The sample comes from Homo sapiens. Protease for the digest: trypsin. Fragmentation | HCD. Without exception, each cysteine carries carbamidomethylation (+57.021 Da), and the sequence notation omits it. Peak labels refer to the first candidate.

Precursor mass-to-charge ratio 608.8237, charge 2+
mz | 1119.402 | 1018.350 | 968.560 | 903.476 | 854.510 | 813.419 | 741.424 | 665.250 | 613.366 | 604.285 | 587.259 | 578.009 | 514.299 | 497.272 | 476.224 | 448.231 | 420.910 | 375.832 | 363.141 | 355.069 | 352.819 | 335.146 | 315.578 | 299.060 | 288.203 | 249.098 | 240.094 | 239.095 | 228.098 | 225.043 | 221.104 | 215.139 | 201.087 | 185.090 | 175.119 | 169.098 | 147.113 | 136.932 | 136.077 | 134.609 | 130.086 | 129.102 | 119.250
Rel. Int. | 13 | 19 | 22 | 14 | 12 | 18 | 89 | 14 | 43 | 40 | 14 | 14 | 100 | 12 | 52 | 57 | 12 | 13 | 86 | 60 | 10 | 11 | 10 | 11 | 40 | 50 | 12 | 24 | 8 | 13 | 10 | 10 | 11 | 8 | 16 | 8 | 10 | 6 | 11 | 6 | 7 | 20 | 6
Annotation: 175.119 (y1 +R), 288.203 (y2 +I), 514.299 (y4 +PE), 613.366 (y5 +V), 741.424 (y6 +Q), 854.510 (y7 +I), 968.560 (y8 +N), 249.098 (b2 +[Gln->pyro-Glu]-QH), 363.141 (b3 +N), 476.224 (b4 +I), 604.285 (b5 +Q), 497.272 (y4-NH3), 587.259 (b5-NH3), 221.104 (a2), 335.146 (a3), 448.231 (a4)
Leading candidate: [Gln->pyro-Glu]-QHNIQVPEIR
Estimated probability: 99%
PTMs: cyclisation to pyroglutamate on the N-terminus
Elemental formula: C53H85N17O16
Error: -2.6 ppm
Bond coverage: 7 of 9
Protein: Transcription factor HIVEP2 (HIVEP2, P31629)
Organism: Homo sapiens